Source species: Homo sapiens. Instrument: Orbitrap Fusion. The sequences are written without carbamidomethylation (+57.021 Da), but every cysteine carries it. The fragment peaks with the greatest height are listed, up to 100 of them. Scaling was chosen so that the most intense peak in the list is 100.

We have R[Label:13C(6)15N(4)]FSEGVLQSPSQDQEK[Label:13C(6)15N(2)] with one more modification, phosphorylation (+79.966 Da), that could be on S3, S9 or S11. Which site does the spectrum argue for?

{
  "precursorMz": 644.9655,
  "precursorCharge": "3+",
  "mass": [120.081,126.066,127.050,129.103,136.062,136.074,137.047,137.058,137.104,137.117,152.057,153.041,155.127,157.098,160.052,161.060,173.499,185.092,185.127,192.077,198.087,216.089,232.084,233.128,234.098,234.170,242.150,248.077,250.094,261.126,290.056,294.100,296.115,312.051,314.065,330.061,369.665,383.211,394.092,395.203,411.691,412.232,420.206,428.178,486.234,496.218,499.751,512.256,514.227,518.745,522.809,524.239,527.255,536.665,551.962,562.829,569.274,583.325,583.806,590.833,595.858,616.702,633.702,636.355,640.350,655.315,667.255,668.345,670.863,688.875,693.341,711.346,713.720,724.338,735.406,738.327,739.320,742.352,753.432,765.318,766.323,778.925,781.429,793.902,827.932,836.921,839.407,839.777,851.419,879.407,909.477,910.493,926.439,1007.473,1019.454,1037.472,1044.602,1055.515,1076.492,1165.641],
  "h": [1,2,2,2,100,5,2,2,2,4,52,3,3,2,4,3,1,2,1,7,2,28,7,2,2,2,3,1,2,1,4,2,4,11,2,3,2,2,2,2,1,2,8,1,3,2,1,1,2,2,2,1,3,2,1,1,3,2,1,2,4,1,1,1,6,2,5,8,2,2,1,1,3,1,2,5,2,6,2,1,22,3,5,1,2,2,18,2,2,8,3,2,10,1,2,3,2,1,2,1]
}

Judged by b6 at 766.323, b7 at 879.407 and y8 at 926.439, the fit is to S3 and not to S9. The ions b6 at 766.323, y7 at 839.407 and y8 at 926.439 fit S3 and not S11. The modified site is S3, giving R[Label:13C(6)15N(4)]FS[Phospho]EGVLQSPSQDQEK[Label:13C(6)15N(2)].

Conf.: very strong
Assignments: 120.08 imm F, 137.12 y1-H2O, 155.13 y1, 383.21 b3-H3PO4, 395.20 y3-NH3, 411.69 y7-NH3++, 412.23 y3, 420.21 y7++, 428.18 int(PSQD), 512.26 b4-H3PO4, 518.75 y9-H2O++, 527.26 y4, 569.27 b5-H3PO4, 655.32 y5, 667.26 b5, 668.35 b6-H3PO4, 724.34 y6-H2O, 738.33 a6, 739.32 a6 iso1, 742.35 y6, 766.32 b6, 781.43 b7-H3PO4, 839.41 y7, 851.42 a7, 879.41 b7, 926.44 y8, 1007.47 b8, 1037.47 y9-NH3, 1076.49 b9-H2O